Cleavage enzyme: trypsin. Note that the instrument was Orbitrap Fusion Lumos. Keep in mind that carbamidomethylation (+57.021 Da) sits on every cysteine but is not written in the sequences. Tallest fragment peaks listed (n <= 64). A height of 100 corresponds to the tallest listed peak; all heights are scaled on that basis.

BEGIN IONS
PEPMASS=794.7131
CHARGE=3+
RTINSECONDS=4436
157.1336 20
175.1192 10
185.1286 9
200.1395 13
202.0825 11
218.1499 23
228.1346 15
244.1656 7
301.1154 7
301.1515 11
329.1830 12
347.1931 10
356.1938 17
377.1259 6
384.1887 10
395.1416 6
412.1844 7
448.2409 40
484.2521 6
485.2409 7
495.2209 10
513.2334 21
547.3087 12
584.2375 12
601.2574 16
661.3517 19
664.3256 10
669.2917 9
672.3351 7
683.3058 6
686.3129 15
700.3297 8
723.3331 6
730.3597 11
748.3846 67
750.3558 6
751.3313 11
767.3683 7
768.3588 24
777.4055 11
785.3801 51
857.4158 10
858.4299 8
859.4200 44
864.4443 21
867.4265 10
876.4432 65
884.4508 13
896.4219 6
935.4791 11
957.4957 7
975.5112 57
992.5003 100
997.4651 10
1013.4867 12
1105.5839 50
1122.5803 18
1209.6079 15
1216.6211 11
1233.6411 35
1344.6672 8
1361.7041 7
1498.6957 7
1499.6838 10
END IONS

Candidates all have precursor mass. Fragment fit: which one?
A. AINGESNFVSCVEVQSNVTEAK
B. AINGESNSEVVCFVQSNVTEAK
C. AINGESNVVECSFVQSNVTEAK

C; AINGESNVVECSFVQSNVTEAK. Number of matched b and y ions: 12 for A, 13 for B and 18 for C.

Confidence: 99%
Peaks accounted for: 748.38 -> y7; 876.44 -> y8; 975.51 -> y9; 785.38 -> b8; 859.42 -> y8-17; 448.24 -> y4; 768.36 -> b8-17; 218.15 -> y2; 157.13 -> a2; 661.35 -> y6; 1122.58 -> y10; 356.19 -> b4; 686.31 -> b7; 1209.61 -> y11; 884.45 -> b9; 200.14 -> y2-18; 547.31 -> y5; 329.18 -> y3-18; 1013.49 -> b10; 202.08 -> int. SN; 301.15 -> int. SNV; 347.19 -> y3; 867.43 -> b9-17; 185.13 -> b2; 858.43 -> y8-18; 301.12 -> int. NGE; 1498.70 -> y13; 485.24 -> b5; 957.50 -> y9-18; 767.37 -> b8-18; 395.14 -> int. CSF; 377.13 -> int. CSF-18
Another precursor seems to contribute: NLQQIGASLSVTSDR/2 at m/z 794.92, with 175.12 -> y1; 228.13 -> b2; 484.25 -> b4; 664.33 -> y6; 777.41 -> y7; 864.44 -> y8; 935.48 -> y9; 992.50 -> y10; 1105.58 -> y11; 1233.64 -> y12; 1361.70 -> y13